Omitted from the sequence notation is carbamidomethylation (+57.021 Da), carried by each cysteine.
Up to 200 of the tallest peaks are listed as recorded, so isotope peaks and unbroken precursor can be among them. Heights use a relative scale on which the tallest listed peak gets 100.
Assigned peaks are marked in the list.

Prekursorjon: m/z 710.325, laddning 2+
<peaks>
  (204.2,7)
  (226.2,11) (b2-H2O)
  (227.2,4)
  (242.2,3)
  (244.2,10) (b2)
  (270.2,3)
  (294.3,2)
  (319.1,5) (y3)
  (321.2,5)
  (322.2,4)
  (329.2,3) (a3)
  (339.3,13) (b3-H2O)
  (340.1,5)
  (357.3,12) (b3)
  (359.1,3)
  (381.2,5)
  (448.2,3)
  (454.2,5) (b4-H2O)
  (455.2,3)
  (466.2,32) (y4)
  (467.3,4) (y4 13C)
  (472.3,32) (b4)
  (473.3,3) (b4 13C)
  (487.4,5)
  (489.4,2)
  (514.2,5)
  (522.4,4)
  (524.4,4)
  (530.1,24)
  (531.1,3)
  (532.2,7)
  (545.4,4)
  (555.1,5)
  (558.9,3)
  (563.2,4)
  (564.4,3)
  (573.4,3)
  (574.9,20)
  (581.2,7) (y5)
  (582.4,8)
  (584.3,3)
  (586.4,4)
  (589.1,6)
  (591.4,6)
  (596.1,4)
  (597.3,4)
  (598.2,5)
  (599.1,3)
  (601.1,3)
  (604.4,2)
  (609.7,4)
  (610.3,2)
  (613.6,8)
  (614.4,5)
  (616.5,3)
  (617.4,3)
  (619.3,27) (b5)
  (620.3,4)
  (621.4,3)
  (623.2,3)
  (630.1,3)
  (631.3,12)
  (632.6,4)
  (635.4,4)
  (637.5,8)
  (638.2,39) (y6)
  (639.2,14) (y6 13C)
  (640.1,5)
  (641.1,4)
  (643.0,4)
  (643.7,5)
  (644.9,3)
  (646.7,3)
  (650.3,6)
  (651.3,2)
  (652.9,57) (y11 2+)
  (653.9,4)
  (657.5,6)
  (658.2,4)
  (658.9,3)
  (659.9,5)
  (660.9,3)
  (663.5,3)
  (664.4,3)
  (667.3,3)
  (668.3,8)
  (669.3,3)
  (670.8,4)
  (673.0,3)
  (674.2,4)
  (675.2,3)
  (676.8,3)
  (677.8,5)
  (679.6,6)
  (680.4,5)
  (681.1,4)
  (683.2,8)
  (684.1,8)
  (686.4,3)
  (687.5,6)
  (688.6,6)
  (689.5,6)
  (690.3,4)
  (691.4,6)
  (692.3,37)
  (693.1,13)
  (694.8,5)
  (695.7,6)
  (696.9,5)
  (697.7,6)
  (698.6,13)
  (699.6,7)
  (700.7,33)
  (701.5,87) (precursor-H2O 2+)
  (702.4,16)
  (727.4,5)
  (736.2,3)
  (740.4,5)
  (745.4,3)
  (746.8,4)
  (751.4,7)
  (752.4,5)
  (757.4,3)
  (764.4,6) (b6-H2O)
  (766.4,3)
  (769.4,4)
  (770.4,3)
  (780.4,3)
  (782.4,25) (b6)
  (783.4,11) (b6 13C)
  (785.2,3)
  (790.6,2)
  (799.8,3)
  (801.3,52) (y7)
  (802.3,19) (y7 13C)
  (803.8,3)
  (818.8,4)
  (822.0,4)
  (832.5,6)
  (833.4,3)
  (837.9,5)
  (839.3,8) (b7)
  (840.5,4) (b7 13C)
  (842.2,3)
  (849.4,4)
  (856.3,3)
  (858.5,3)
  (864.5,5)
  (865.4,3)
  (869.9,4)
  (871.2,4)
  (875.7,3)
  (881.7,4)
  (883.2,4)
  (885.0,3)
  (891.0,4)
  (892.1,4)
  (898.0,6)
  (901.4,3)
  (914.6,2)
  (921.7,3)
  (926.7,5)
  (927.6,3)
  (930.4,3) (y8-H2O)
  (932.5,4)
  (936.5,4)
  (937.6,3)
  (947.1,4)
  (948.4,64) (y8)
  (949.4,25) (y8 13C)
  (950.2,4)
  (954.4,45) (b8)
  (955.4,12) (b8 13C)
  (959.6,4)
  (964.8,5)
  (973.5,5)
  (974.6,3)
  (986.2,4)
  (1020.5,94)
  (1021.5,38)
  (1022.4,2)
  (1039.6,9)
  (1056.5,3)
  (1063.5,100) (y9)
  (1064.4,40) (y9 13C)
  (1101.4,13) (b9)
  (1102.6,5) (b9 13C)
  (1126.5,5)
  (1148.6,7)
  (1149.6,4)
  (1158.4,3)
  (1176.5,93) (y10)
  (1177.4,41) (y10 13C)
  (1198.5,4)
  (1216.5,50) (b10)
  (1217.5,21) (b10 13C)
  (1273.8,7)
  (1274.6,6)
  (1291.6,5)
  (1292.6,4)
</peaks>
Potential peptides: {"DKLDFYGDFDGK": "99%"}
Calculated mass: 1418.6354 Da | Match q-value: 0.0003 | Protein: Glutaredoxin-dependent peroxiredoxin (KP509_16G062300, A0A8T2T047) | Location: 123-134 | Neutral mass: 1418.635 Da

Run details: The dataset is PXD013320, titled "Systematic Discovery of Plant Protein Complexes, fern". Material from Ceratopteris richardii was analysed. Sample details: run type: fraction series; material: frond extract; extract: native extract, size exclusion chromatography. Proteins were subjected to digestion with trypsin. Acquisition was done on Orbitrap Fusion. Fragment m/z values are accurate only to about 0.5.